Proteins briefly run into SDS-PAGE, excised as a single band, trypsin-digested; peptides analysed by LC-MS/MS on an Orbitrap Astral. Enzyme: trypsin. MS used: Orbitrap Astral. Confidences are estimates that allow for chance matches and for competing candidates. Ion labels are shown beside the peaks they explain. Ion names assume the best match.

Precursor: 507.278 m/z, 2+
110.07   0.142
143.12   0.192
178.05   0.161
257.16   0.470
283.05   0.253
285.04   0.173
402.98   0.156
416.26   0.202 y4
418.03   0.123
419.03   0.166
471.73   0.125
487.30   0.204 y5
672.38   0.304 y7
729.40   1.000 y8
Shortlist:
- GGGIGGQAGAIR - 90%
Mods: none
Elemental formula: C41H72N16O14
Calculated mass: 1012.5414 Da
Explained intensity: 47%
Backbone bonds with an ion: 4 of 11
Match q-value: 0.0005
Measured neutral mass: 1012.541 Da